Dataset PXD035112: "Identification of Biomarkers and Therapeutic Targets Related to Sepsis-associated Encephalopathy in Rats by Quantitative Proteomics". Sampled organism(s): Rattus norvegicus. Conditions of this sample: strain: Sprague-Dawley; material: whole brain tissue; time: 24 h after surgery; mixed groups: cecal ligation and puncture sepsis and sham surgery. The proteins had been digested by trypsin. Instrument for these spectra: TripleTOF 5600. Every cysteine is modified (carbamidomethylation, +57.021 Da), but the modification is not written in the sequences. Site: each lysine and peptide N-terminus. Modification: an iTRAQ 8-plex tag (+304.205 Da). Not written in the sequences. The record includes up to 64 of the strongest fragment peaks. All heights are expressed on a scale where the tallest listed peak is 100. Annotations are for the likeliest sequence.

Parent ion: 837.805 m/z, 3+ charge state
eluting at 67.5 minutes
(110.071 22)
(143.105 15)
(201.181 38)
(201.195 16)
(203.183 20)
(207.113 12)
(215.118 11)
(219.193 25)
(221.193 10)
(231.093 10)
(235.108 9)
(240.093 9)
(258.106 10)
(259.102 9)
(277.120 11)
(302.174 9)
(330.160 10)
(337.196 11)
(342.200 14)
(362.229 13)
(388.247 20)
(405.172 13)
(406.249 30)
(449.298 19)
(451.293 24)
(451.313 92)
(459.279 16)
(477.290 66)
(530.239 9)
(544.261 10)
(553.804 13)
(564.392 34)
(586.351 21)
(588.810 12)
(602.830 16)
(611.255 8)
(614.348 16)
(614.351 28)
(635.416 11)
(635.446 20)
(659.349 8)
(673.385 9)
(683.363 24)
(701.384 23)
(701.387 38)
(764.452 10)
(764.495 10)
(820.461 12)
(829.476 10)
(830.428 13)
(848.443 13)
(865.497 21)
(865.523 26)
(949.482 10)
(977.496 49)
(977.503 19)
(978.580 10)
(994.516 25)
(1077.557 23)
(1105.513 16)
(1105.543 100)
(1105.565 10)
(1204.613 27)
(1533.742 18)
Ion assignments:
451.313 → y1
564.392 → y2
635.446 → y3
764.495 → y4
865.523 → y5
406.249 → b1
477.290 → b2
614.351 → b3
701.387 → b4
848.443 → b5
977.503 → b6
1105.565 → b7
1204.613 → b8
659.349 → b9++
1533.742 → b11
459.279 → b2-H2O
683.363 → b4-H2O
830.428 → b5-H2O
544.261 → b7-H2O++
449.298 → a2
586.351 → a3
673.385 → a4
1077.557 → a7
330.160 → int LTD
405.172 → int FEQ
110.071 → imm(H)
Call: TAHSFEQVLTDITEAIK
Match probability: 0.99
Calculated mass: 2510.3842 Da
Explained intensity: 48%
Bond coverage: 15 of 16
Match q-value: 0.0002
Order not fixed by the main ion series: T10-D11